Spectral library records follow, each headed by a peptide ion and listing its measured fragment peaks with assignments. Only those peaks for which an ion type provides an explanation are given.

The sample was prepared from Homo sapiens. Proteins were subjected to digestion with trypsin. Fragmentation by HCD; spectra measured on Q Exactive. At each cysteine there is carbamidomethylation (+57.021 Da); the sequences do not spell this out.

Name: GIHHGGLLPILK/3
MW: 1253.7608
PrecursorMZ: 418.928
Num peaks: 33
110.07 56 imm H
129.10 65 y1-18
130.09 46 y1-17
143.12 99 a2
147.11 69 y1
171.11 9 b2
183.15 70 int. LP-28
211.14 86 int. LP
235.67 48 y4^2
242.19 18 y2-18
247.13 9 int. HH-28
260.20 100 y2
275.13 32 int. HH
280.14 17 b6^2
308.17 21 b3
324.23 30 int. LLP
336.68 22 b7^2
365.19 10 int. HGGL
373.28 18 y3
393.23 23 b8^2
417.24 11 a4
441.75 13 b9^2
445.23 10 b4
470.34 91 y4
474.31 13 y9^2
502.25 15 b5
559.28 43 b6
583.42 9 y5
644.36 31 a7
654.35 11 b7-18
672.36 63 b7
785.44 26 b8
810.55 9 y8
Assignment confidence: very high

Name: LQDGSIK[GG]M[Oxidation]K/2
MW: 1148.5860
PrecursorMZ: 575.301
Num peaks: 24
101.07 12 imm Q
129.10 30 y1-18
130.09 16 y1-17
147.11 24 y1
225.12 60 b2-17
230.15 9 y2-64
242.15 78 b2
244.09 27 int. QD
276.14 8 y2-18
294.15 33 y2
340.15 9 b3-17
357.18 14 b3
390.18 9 int. K[GG]M[Oxidation]
472.29 48 y3-64
509.76 40 y8-18^2
536.29 39 y3
585.37 15 y4-64
649.37 12 y4
729.43 28 y6-64
736.40 15 y5
793.43 32 y6
844.45 100 y7-64
908.45 75 y7
1019.48 13 y8-17
Assignment confidence: very high